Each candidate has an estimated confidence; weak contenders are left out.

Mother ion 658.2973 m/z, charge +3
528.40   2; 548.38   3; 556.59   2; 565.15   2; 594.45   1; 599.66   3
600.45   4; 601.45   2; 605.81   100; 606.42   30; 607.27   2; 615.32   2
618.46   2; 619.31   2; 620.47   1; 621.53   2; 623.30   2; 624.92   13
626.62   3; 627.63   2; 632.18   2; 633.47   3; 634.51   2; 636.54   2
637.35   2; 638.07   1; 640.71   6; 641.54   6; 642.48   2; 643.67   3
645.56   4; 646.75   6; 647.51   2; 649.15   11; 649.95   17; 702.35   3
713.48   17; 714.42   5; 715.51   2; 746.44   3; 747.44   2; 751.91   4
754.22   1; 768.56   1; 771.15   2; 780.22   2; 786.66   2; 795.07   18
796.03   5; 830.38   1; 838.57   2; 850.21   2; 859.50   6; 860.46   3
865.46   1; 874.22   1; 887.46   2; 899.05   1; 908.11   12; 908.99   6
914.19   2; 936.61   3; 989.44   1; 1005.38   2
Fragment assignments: 746.44 (y6), 713.48 (y12(2+)), 795.07 (y13(2+)), 908.11 (y15(2+)), 936.61 (y16(2+)), 624.92 (y16(3+)), 548.38 (b5)
Leading candidate: TGPEYGQYSMLGNYHQK - firm
Modified residues: none
Monoisotopic mass: 1971.8785 Da
Intensity explained: 19%
Bonds covered: 5 of 16

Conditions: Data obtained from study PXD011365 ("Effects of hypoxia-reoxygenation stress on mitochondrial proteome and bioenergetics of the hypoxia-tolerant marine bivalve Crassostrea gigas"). organism=Magallana gigas. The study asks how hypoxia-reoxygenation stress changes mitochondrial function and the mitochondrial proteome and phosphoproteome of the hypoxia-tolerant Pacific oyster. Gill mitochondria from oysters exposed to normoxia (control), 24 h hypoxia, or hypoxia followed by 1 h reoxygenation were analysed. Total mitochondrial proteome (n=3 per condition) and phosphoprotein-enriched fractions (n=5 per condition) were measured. Conditions of this sample: material: gill mitochondria; extract: phosphoprotein-enriched mitochondrial proteins. Digestion protease: trypsin. Fragment m/z values are accurate only to about 0.5.